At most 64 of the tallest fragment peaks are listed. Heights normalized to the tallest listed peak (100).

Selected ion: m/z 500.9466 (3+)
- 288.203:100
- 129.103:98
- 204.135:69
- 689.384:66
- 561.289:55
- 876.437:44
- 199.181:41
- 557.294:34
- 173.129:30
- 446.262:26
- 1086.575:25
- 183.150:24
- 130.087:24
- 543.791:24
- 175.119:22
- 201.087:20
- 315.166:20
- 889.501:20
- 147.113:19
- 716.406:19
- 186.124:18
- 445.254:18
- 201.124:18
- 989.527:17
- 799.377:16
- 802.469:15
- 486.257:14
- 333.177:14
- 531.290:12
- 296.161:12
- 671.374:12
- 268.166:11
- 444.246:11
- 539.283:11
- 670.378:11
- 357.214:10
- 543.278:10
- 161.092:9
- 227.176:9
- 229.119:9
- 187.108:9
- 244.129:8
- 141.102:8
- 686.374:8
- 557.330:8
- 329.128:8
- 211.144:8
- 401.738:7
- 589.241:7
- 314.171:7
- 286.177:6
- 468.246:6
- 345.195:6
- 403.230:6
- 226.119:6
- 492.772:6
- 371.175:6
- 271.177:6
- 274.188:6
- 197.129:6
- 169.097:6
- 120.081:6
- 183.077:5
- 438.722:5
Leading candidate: ILTSPLC[Carbamidomethyl]K[Carbamidomethyl]QDLR [highly likely]
Modified residues: carbamidomethylation on C7 and carbamidomethylation on K8
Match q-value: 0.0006
Protein: Uteroglobin (Scgb1a1, Q06318)
Location: 84-95
Species: Mus musculus
Annotation:
- 288.203:100 y2
- 129.103:98 ?
- 204.135:69 ?
- 689.384:66 ?
- 561.289:55 ?
- 876.437:44 y6
- 199.181:41 a2
- 557.294:34 ?
- 173.129:30 ?
- 446.262:26 ?
- 1086.575:25 y8
- 183.150:24 ?
- 130.087:24 ?
- 543.791:24 y8^2+
- 175.119:22 y1
- 201.087:20 ?
- 315.166:20 ?
- 889.501:20 ?
- 147.113:19 ?
- 716.406:19 y5
- 186.124:18 ?
- 445.254:18 ?
- 201.124:18 ?
- 989.527:17 y7
- 799.377:16 PLC[Carbamidomethyl]K[Carbamidomethyl]QD internal
- 802.469:15 ?
- 486.257:14 y7-H2O^2+
- 333.177:14 ?
- 531.290:12 y4
- 296.161:12 ?
- 671.374:12 ?
- 268.166:11 ?
- 444.246:11 ?
- 539.283:11 ?
- 670.378:11 ?
- 357.214:10 ?
- 543.278:10 ?
- 161.092:9 ?
- 227.176:9 b2
- 229.119:9 ?
- 187.108:9 ?
- 244.129:8 ?
- 141.102:8 ?
- 686.374:8 ?
- 557.330:8 ?
- 329.128:8 ?
- 211.144:8 ?
- 401.738:7 ?
- 589.241:7 C[Carbamidomethyl]K[Carbamidomethyl]QD internal
- 314.171:7 ?
- 286.177:6 ?
- 468.246:6 ?
- 345.195:6 ?
- 403.230:6 y3
- 226.119:6 ?
- 492.772:6 ?
- 371.175:6 PLC[Carbamidomethyl] internal
- 271.177:6 y2-NH3
- 274.188:6 ?
- 197.129:6 ?
- 169.097:6 ?
- 120.081:6 ?
- 183.077:5 ?
- 438.722:5 y6^2+

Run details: Sample source (organism): Mus musculus. The digesting enzyme was trypsin. Data were collected with HCD fragmentation on Q Exactive HF.